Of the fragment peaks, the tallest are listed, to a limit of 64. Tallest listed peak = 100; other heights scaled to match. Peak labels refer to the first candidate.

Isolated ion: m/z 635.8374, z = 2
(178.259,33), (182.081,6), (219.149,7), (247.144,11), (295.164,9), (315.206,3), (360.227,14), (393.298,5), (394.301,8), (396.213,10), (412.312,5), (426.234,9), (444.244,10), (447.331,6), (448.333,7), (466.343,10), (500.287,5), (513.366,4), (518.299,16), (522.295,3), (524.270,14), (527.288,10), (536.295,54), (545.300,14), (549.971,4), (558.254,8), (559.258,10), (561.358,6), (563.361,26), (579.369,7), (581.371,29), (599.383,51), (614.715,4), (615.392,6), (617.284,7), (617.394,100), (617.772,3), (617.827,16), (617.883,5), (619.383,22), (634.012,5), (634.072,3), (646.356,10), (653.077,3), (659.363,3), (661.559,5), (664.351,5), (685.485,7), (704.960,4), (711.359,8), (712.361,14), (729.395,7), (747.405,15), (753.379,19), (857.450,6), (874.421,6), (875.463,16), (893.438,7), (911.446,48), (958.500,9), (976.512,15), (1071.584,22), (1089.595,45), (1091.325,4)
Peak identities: 182.081 = y1, 295.164 = y2, 396.213 = y3, 524.270 = y5, 753.379 = y8, 911.446 = y10, 247.144 = b2, 360.227 = b3, 518.299 = b5, 646.356 = b7, 747.405 = b8, 875.463 = b10, 976.512 = b11, 1089.595 = b12, 893.438 = y10-H2O, 500.287 = b5-H2O, 729.395 = b8-H2O, 857.450 = b10-H2O, 958.500 = b11-H2O, 1071.584 = b12-H2O, 219.149 = a2
Interpretation: VFIGTGATGATLY
Probability correct: 0.99
Chemical formula: C59H91N13O18
Calculated monoisotopic mass: 1269.6605 Da
Matched intensity: 36%
Bond coverage: 8 of 12
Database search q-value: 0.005
Protein match: Cytochrome c oxidase subunit NDUFA4 (NDUFA4, O00483)
Position in protein: 20-32
Precursor neutral mass: 1269.660 Da
Residues the ladder does not order: V1-F2, G4-T5, G6-A7, G9-A10

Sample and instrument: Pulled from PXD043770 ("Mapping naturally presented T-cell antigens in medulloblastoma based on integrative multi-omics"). Sample organism: Homo sapiens. Recorded for this sample: material: brain tumor tissue; clinical group: medulloblastoma; extract: HLA class I immunoprecipitation (W6/32). Protease: none. Instrument: Orbitrap Fusion Lumos, CID.